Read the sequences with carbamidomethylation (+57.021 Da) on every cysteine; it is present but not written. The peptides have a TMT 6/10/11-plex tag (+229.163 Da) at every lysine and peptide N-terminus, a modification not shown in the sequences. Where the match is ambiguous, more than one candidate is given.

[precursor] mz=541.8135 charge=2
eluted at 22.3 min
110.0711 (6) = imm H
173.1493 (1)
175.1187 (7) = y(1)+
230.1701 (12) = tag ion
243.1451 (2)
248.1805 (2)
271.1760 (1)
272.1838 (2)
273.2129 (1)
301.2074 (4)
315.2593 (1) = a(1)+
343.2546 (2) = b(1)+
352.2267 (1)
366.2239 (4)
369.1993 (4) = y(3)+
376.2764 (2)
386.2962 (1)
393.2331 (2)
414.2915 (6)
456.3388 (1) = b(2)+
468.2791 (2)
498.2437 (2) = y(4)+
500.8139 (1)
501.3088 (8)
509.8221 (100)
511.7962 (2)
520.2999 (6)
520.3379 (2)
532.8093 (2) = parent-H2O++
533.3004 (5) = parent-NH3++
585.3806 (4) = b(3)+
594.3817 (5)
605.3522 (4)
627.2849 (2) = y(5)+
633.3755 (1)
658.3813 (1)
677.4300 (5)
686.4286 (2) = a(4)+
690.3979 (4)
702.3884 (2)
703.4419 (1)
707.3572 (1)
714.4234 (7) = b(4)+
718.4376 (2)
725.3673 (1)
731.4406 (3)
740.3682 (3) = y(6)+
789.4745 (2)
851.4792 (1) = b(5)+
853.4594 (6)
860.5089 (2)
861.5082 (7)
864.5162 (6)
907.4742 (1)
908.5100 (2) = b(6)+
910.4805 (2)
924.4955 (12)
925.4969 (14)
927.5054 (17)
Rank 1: LLEEHGR
How sure: very high
PTMs: only the fixed ones; Molecular formula: C44[13C]4H80N13[15N]O14; Theoretical neutral mass: 1081.6083 Da; Precursor mass error: +3.8 ppm; Intensity explained: 20%; Bonds covered: 6 of 6; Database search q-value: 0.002

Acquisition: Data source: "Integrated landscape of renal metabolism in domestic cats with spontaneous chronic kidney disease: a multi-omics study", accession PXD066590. Derived from Felis catus. Sample details: material: kidney medulla. The protease here was trypsin. Recorded on Orbitrap Fusion Lumos.